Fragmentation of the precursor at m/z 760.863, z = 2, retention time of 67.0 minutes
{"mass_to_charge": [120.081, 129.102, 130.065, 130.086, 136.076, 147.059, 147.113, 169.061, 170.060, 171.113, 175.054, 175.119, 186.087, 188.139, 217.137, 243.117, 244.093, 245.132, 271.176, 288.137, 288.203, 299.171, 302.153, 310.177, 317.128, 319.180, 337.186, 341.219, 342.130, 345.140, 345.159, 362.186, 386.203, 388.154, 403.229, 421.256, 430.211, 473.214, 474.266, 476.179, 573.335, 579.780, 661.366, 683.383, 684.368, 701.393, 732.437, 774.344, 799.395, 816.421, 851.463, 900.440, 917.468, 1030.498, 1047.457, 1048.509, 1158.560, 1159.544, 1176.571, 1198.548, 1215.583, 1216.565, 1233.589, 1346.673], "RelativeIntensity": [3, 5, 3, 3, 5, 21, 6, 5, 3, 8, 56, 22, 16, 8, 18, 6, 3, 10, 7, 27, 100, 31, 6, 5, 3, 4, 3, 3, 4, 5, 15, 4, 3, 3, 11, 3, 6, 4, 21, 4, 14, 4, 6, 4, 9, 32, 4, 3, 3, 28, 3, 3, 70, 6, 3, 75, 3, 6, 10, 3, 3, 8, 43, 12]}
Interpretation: [Carbamyl]-MLGQMTDQVADLR
Posterior probability: 0.99
Bond coverage: 12 of 12
Protein: Vinculin (VCL, P18206)
Residues: 327-339
Organism: Homo sapiens
Observed mass: 1519.711 Da
Residues whose order the peaks leave open: none
What each peak is: 147.059: a1; 171.113: int LG; 175.054: b1; 175.119: y1; 186.087: int GQ; 244.093: int DQ; 271.176: y2-NH3; 288.137: b2; 288.203: y2; 299.171: int LGQ; 317.128: int GQM; 345.140: int TDQ; 345.159: b3; 386.203: y3-NH3; 403.229: y3; 430.211: int LGQM; 473.214: b4; 474.266: y4; 476.179: int QMTD; 573.335: y5; 579.780: y10-H2O²⁺; 683.383: y6-H2O; 684.368: y6-NH3; 701.393: y6; 799.395: y7-NH3; 816.421: y7; 900.440: y8-NH3; 917.468: y8; 1030.498: y9-H2O; 1047.457: b9; 1048.509: y9; 1158.560: y10-H2O; 1159.544: y10-NH3; 1176.571: y10; 1215.583: y11-H2O; 1216.565: y11-NH3; 1233.589: y11; 1346.673: y12

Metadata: Derived from Homo sapiens. Sample conditions: clinical group: histologically normal; time: adult; material: monocytes; extract: basic reversed-phase peptide fractionation; method: basic reversed-phase fractionation, LTQ Orbitrap Elite; fraction: 11. The peptides result from digestion with trypsin. Fragmentation = HCD.